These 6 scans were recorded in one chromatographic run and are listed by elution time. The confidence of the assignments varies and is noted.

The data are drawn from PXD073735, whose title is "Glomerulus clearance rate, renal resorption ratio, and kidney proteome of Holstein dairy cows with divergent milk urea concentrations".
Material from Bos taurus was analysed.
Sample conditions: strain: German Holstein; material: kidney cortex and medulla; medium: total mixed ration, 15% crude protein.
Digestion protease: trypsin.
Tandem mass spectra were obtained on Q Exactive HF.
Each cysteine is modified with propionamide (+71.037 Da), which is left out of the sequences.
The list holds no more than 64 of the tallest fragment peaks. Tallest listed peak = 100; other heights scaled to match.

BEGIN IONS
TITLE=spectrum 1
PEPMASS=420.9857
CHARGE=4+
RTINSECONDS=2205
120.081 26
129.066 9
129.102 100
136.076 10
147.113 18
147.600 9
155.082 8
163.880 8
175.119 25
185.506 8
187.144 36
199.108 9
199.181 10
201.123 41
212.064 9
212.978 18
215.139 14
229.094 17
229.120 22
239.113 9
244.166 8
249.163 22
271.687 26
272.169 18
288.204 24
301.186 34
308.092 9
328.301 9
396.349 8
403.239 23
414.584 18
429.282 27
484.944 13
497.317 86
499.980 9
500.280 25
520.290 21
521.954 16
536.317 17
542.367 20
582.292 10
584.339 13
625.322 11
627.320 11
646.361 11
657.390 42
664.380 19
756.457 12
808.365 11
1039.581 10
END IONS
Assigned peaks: nothing assigned
First choice: not identified
Observed mass: 1679.914 Da

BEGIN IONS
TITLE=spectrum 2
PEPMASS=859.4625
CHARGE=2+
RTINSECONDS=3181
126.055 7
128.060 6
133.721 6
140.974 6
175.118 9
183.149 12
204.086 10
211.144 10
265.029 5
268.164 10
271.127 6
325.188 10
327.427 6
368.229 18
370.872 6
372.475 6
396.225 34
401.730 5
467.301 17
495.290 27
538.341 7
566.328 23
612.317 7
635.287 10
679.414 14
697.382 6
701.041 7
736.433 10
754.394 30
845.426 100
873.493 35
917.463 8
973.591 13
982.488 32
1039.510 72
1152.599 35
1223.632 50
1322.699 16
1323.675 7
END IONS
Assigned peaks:
y1+ +R 175.118
y6+ 635.287
y8+ +PL 845.426
y9+ +H 982.488
y10+ +G 1039.510
y11+ +L 1152.599
y12+ +A 1223.632
y12++ 612.317
y13+ +V 1322.699
y14++ +A 697.382
y16++ +GG 754.394
b2+ +PL 211.144
b3+ +G 268.164
b4+ +G 325.188
b5+ +A 396.225
b6+ +V 495.290
b7+ +A 566.328
b8+ +L 679.414
b9+ +G 736.433
b10+ +H 873.493
a2+ 183.149
a5+ 368.229
a6+ 467.301
First choice: PLGGAVALGHPLGCTGAR (confident)
Mods: only the fixed ones | Monoisotopic mass: 1716.9094 Da | Precursor error: +0.6 ppm | From protein: Acetyl-CoA acyltransferase 1 (ACAA1, Q3ZC41) | Observed mass: 1716.910 Da | Residues whose order the peaks leave open: P1-L2, P11-L12, G13-A17

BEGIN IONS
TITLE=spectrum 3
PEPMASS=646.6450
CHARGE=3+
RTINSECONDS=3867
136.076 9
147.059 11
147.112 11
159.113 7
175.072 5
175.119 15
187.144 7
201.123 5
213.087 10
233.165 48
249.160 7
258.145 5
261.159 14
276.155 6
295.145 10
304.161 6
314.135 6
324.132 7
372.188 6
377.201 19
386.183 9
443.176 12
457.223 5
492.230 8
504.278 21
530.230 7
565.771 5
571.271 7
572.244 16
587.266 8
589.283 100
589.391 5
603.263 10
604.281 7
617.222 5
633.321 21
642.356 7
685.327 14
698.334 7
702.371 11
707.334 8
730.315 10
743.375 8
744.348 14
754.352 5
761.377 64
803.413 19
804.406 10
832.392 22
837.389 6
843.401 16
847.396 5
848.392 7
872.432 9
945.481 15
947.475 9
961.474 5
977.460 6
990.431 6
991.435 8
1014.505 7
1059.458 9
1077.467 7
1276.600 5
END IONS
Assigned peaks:
y1+ +K 147.112
y2+ +E 276.155
y3+ +T 377.201
y4+ +D 492.230
y5+ +P 589.283
y5++ 295.145
y6+ +L 702.371
y7+ +T 803.413
y8+ +C 977.460
y11+ +ADI 1276.600
b2+ +LF 261.159
b7+ 848.392
b8+ +I 961.474
y2-H2O+ 258.145
y5-H2O+ 571.271
a2+ 233.165
internal PDT 314.135
internal PDTE 443.176
First choice: LFTFH(ox)ADICTLPDTEK (tentative)
Observed mass: 1936.913 Da

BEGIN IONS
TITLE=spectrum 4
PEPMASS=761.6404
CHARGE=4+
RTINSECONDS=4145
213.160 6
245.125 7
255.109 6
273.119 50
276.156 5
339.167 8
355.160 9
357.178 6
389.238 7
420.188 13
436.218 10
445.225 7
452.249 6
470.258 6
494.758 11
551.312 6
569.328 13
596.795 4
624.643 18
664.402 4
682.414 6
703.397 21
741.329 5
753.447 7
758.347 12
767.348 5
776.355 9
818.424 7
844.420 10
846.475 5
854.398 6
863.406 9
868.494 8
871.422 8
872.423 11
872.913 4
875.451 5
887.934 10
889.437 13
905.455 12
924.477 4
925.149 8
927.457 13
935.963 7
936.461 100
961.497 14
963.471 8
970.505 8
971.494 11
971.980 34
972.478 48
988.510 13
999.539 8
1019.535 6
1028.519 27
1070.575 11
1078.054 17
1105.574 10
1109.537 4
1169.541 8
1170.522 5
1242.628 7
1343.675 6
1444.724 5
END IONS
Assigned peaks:
y2+ +EK 276.156
y3+ +L 389.238
y6+ +GEK 703.397
y7+ +N(deam) 818.424
y8+ +S 905.455
y10+ +SI 1105.574
y11+ +H 1242.628
y12+ +T 1343.675
y13+ +T 1444.724
y15++ +GW 844.420
y16++ +S 887.934
y17++ +P 936.461
y17+++ 624.643
y18++ +A 971.980
y19++ +L 1028.519
y20++ +V 1078.054
y25+++ 875.451
y26+++ +F 924.477
b3+ +NSA 273.119
b4+ +F 420.188
b8+ 776.355
b9+ +I 889.437
b10+ +V 988.510
y17-H2O++ 927.457
y18-NH3++ 963.471
b3-H2O+ 255.109
b8-H2O+ 758.347
b9-H2O+ 871.422
b9-NH3+ 872.423
b10-H2O+ 970.505
a3+ 245.125
internal IV 213.160
internal PTGT 357.178
internal PTGTI 470.258
internal PTGTIV 569.328
y18++ iso1 972.478
First choice: NSAFPTGTIVLAPSGWTTHSISN(deam)GEKLEK (confident)
Mods: deamidation on N23 | Monoisotopic mass: 3042.5298 Da | Precursor error: +0.9 ppm | From protein: Prostaglandin reductase 1 (PTGR1, Q3SZJ4) | Observed mass: 3042.532 Da | Residues whose order the peaks leave open: N1-A3, P5-T8, G15-W16, S20-I21, G24-K26, E28-K29

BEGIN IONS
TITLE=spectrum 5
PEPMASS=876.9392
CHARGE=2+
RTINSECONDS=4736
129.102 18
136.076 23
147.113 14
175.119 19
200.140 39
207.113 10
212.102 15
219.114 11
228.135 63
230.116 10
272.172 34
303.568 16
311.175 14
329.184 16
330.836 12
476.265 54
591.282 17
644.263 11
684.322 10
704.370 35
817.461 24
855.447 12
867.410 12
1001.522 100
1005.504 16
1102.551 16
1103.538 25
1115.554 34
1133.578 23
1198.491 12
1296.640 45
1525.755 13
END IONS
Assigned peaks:
y1+ +R 175.119
y2+ +P 272.172
y4+ +GF 476.265
y5+ +D 591.282
y6+ +L 704.370
y7+ +L 817.461
y9+ +NW(ox) 1133.578
y10+ +Y 1296.640
y12+ +TQ 1525.755
b2+ +NL 228.135
b3+ +T 329.184
y8-H2O+ 1001.522
y9-H2O+ 1115.554
b3-H2O+ 311.175
a2+ 200.140
internal TQ-H2O 212.102
internal TQ 230.116
imm. Y 136.076
First choice: NLTQYNW(ox)LLDGFPR (leaning)
Observed mass: 1751.864 Da

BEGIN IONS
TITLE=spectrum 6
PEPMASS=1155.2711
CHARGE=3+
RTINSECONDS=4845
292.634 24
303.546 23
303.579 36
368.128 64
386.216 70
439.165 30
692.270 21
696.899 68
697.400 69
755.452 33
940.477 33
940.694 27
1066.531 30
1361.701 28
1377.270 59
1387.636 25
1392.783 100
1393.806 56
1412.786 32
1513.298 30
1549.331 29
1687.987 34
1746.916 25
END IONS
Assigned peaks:
y4+ 386.216
y7+ +QLK 755.452
y13++ 696.899
y16+ +PVV 1687.987
y27++ 1377.270
y28++ +A 1412.786
b3+ +M(ox)GY 368.128
b4+ +A 439.165
b7-H2O+ 692.270
y13++ iso1 697.400
First choice: M(ox)GYAAEAPYDAIHVGAAAPVVPQALIDQLKPGGR as its M+1 isotope (tentative)
Observed mass: 3462.791 Da (M+1 peak)